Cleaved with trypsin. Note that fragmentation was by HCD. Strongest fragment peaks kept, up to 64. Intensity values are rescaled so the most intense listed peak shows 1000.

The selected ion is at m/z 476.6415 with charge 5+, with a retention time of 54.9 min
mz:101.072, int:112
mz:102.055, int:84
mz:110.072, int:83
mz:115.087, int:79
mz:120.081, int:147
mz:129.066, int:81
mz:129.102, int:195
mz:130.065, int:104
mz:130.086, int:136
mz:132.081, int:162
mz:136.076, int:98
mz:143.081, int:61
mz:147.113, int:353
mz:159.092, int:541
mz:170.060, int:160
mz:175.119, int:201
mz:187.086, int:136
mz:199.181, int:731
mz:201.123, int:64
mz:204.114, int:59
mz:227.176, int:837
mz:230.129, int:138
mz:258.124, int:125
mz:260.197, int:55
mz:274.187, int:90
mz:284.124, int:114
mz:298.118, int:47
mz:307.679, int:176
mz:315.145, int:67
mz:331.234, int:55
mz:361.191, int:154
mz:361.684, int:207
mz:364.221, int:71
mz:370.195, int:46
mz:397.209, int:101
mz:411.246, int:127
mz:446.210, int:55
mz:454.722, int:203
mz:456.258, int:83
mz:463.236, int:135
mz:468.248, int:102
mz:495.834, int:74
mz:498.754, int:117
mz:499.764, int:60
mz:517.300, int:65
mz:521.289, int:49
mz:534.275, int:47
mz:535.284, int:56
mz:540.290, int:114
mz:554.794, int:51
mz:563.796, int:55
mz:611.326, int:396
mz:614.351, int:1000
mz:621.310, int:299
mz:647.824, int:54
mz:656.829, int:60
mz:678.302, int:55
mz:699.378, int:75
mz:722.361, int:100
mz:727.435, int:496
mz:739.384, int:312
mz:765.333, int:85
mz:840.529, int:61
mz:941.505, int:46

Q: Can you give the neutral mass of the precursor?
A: 2378.171 Da, found by subtracting 1.00728 from the m/z and multiplying the difference by 5.

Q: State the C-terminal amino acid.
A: Arginine, written R.

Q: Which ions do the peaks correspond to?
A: 159.09 is immonium W; 611.33 is y5; 739.38 is y6; 621.31 is b12++; 361.68 is y6-NH3++; 454.72 is y7-NH3++; 175.12 is y1; 361.19 is y6-H2O++; 463.24 is y7++; 411.25 is y3; 498.75 is y8++; 540.29 is y4; 101.07 is immonium Q; 722.36 is y6-NH3; 274.19 is y2; 102.06 is immonium E; 110.07 is immonium H; 456.26 is b4; 699.38 is b6; 499.76 is b9++; 656.83 is b13++; 535.28 is b10++; 563.80 is b11++; 647.82 is b13-H2O++; 554.79 is b11-H2O++; 534.28 is y9++; 941.51 is b8; 370.20 is y6++

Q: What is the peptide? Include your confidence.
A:
1. ARLDKDLEGAGDAAAWQAEHVR (prob. 99%)

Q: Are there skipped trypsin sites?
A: Missed cleavages: 2; C-terminal to R2 and K5.

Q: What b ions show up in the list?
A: b4, b6, b8, b9, b10, b11, b12 and b13.